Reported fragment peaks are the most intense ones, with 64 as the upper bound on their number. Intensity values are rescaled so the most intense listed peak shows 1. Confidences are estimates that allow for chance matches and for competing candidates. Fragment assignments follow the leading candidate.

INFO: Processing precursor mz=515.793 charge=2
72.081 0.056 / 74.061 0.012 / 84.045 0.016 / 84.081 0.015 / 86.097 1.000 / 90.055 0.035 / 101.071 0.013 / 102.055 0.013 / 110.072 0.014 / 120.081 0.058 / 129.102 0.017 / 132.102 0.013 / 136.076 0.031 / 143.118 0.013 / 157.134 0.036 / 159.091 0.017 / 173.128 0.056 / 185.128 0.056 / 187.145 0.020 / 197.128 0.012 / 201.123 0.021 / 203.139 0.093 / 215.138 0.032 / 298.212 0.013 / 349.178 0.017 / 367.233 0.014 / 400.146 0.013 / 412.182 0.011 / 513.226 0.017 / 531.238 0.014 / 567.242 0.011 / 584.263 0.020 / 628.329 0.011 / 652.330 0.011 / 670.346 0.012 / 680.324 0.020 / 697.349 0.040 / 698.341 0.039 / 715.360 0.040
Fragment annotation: y1 (90.055), y2 (203.139), b2 (185.128), b3 (298.212), b6 (628.329), b7 (715.360), b7-H2O (697.349), b7-NH3 (698.341), a2 (157.134), internal SL-CO (173.128), internal LT-CO (187.145), internal LT-H2O (197.128), internal SL (201.123), internal LT (215.138), imm(T) (74.061), imm(L/I) (86.097)
Best hit: IALTDNSLIA (near certain, 99%)
Mods: none
Calculated monoisotopic mass: 1029.5706 Da
Share of listed intensity explained: 78%
Cleavages seen: 6 of 9
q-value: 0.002
Species: Mus musculus
Order taken from the database: I1-A2, T4-N6

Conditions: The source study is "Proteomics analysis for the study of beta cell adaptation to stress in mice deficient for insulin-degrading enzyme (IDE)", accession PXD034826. Biological source: Mus musculus. Sample details: strain: NOD; material: pancreatic islets. Protein cleavage by trypsin. Measurements were performed with timsTOF as the instrument. These are deconvoluted peaks, so an ion of higher charge, the precursor included, can appear at its 1+ m/z.